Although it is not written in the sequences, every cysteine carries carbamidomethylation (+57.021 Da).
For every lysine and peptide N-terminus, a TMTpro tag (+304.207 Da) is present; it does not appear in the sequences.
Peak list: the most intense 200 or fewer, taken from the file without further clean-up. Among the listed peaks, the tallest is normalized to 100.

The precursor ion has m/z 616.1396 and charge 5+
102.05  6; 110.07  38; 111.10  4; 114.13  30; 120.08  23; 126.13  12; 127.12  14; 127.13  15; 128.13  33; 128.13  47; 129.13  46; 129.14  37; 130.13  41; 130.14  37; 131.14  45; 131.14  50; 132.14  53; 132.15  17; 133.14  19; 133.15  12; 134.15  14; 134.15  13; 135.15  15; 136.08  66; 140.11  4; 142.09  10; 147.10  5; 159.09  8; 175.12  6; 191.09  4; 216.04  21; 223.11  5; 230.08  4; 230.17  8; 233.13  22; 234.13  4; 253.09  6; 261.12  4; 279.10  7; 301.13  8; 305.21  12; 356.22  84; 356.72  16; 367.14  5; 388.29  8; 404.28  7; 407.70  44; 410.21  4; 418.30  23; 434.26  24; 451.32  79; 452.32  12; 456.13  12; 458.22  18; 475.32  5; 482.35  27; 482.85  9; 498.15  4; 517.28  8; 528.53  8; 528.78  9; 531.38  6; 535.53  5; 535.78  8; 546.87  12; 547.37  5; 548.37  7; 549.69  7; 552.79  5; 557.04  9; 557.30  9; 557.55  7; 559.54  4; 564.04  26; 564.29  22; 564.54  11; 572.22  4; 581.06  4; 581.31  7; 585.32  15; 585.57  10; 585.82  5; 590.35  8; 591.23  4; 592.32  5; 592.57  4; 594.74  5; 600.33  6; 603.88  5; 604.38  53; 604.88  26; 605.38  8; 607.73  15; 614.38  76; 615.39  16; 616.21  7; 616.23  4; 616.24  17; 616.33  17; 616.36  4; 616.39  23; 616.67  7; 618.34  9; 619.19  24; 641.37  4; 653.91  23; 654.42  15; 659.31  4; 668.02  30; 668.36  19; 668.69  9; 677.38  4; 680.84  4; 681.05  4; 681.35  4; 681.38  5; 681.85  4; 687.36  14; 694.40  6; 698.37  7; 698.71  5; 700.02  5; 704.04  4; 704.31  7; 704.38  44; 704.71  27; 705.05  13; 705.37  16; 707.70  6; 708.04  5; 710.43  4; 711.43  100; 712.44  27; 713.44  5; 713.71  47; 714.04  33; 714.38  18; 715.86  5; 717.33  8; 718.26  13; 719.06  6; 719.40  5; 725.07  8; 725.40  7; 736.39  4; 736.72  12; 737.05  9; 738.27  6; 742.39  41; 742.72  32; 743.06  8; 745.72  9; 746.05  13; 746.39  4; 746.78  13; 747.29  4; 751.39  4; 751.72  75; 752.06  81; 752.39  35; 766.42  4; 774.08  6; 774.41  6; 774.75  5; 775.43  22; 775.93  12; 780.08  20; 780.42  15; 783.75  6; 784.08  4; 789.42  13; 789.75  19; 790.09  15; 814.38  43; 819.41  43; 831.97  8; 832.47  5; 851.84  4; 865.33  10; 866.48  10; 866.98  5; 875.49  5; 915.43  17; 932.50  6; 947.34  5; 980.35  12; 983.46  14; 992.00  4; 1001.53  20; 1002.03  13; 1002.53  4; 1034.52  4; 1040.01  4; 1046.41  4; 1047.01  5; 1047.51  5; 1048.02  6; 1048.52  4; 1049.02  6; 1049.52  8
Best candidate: LIKEDVY(ph)LSHDHNIPYK (confidence 0.99)
Precursor error: +0.0 ppm; Matched intensity: 59%; Cleavages seen: 15 of 16; Source protein: Protein-tyrosine kinase 6 (PTK6, Q13882); Protein's organism: Homo sapiens; Measured neutral mass: 3075.662 Da
Identified fragments: y3+ at 711.43 | y3++ at 356.22 | b13+++ iso1 at 752.06 | y1+ at 451.32 | y2+ at 614.38 | b13+++ at 751.72 | Y immonium at 136.08 | tag reporter at 132.14 | b5++ at 604.38 | tag reporter at 131.14 | b12+++ at 713.71 | tag reporter at 128.13 | tag reporter at 129.13 | tag reporter at 131.14 | tag reporter at 130.13 | H immonium at 110.07 | tag reporter at 129.14 | tag reporter at 130.14 | b13+++ iso2 at 752.39 | tag reporter at 128.13 | b12+++ iso1 at 714.04 | b11+++ at 668.02 | y3+ iso1 at 712.44 | b3++ at 482.35 | b5++ iso1 at 604.88 | b1+ at 418.30 | b6++ at 653.91 | b7++ at 775.43 | int PY-CO at 233.13 | Y(ph) immonium at 216.04 | b11++ at 1001.53 | b11+++ iso1 at 668.36 | tag reporter at 133.14 | b14+++ iso1 at 789.75 | b12+++ iso2 at 714.38 | tag reporter at 132.15 | y2+ iso1 at 615.39 | y3++ iso1 at 356.72 | b6++ iso1 at 654.42 | b14+++ iso2 at 790.09 | tag reporter at 135.15 | tag reporter at 127.13 | tag reporter at 127.12 | tag reporter at 134.15 | b11++ iso1 at 1002.03 | b14+++ at 789.42 | tag reporter at 134.15 | b4++ at 546.87 | tag reporter at 126.13 | y1+ iso1 at 452.32 | b7++ iso1 at 775.93 | tag reporter at 133.15 | cleaved tag at 305.21 | b9-H2O++ at 866.48 | b3++ iso1 at 482.85 | b11+++ iso2 at 668.69 | b5++ iso2 at 605.38 | b8++ at 831.97 | int HD at 253.09 | y3-NH3+ at 694.40 | b2+ at 531.38 | E immonium at 102.05 | b8++ iso1 at 832.47 | b9-H2O++ iso1 at 866.98 | b9++ at 875.49 | b4++ iso1 at 547.37 | int DHN at 367.14 | y3+ iso2 at 713.44 | b11++ iso2 at 1002.53 | int KED at 677.38 | int PY at 261.12 | b7-H2O++ at 766.42 | int PY-CO iso1 at 234.13

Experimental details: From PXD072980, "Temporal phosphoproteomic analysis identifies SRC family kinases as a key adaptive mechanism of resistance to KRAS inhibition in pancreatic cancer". Organism(s): Homo sapiens. The sample: strain: Panc 04.03; material: pancreatic cancer cells. Cleavage enzyme: trypsin. The fragmentation method was HCD, and the measurements were made on Orbitrap Exploris 480.